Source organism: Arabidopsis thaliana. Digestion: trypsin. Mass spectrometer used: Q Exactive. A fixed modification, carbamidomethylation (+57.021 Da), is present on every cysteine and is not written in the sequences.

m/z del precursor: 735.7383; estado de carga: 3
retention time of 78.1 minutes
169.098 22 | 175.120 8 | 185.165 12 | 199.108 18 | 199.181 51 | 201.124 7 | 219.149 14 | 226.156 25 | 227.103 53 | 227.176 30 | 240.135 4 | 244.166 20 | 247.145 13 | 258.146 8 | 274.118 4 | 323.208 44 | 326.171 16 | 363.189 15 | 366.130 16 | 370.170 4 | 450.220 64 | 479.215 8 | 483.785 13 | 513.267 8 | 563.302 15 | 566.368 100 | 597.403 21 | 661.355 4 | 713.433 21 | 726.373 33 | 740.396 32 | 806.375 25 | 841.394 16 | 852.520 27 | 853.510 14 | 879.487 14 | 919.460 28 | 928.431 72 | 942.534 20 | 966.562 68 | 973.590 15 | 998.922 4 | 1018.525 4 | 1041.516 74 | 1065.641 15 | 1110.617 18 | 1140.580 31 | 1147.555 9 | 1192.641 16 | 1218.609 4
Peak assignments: [(363.189, "y(3) +SEK"), (450.220, "y(4) +S"), (563.302, "y(5) +I"), (726.373, "y(6) +Y"), (841.394, "y(7) +D"), (928.431, "y(8) +S"), (1041.516, "y(9) +L"), (1140.580, "y(10) +V"), (227.176, "b(2) +LL"), (597.403, "b(5) +LKE"), (852.520, "b(8) +PSA"), (966.562, "b(9) +N"), (483.785, "b(9)++"), (1065.641, "b(10) +V"), (258.146, "y(2)-H2O"), (199.181, "a(2)"), (199.108, "internal EP-CO"), (201.124, "internal LS"), (227.103, "internal EP"), (366.130, "internal SDY"), (370.170, "internal PSAN"), (479.215, "internal LSDY")]
Peptide candidates:
1. LLLKEPSANVVLSDYISSEK - 0.99
Monoisotopic mass: 2204.1940 Da | Mass error: -0.4 ppm | Explained intensity: 56% | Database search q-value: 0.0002 | Precursor neutral mass: 2204.193 Da | Residues whose order the peaks leave open: L3-E5, P6-A8, S18-K20